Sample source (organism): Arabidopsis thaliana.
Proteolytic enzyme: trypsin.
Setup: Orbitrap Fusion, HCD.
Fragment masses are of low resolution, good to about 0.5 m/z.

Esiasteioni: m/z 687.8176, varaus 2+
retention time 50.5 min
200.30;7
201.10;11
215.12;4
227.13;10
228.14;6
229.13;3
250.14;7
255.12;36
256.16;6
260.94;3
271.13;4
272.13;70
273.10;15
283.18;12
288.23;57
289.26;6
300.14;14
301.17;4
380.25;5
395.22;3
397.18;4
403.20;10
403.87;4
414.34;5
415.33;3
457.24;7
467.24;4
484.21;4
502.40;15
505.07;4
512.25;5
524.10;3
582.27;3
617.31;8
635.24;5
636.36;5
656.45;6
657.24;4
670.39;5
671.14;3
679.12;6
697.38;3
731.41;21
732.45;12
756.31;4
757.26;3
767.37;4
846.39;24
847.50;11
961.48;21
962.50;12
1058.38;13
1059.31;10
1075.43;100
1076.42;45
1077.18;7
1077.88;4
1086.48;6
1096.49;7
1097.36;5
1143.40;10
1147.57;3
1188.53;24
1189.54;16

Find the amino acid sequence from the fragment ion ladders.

Precursor: m/z 687.8176; charge: 2+; neutral mass: 1373.621 Da.

Beginning at water plus a proton (19.018), read the y ions from the C-terminus:
y2 288.23: +269.21 = a gap consistent with L/I + R
y3 403.20: +114.97 = D
y4 502.40: +99.20 = V
y5 617.31: +114.91 = D
y6 731.41: +114.10 = N
y7 846.39: +114.98 = D
y8 961.48: +115.09 = D
y9 1075.43: +113.95 = N
y10 1188.53: +113.10 = L/I
Interval from the last y ion to the full peptide (MH+): 186.10 = W

In the b series, reading runs from the N-terminus and begins at a proton (1.007):
b2 300.14: +299.13 = a gap consistent with L/I + W
b3 414.34: +114.20 = N

Partial sequence: WLNDDNDVD[269.21]. L stands for leucine or isoleucine, which have the same mass.

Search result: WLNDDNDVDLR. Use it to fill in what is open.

269.21 Da is LR, whose residues add up to 269.185.
Its calculated mass is 1373.621 Da, and the precursor gives 1373.621.

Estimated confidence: very high, 99%
Annotated peaks:
288.23	y2 +LR
403.20	y3 +D
502.40	y4 +V
617.31	y5 +D
731.41	y6 +N
846.39	y7 +D
961.48	y8 +D
1075.43	y9 +N
1188.53	y10 +L
300.14	b2 +WL
414.34	b3 +N
271.13	y2-NH3
484.21	y4-H2O
1058.38	y9-NH3
283.18	b2-NH3
397.18	b3-NH3
512.25	b4-NH3
272.13	a2
732.45	y6 isotope
847.50	y7 isotope
962.50	y8 isotope
1059.31	y9-NH3 isotope
1076.42	y9 isotope
1189.54	y10 isotope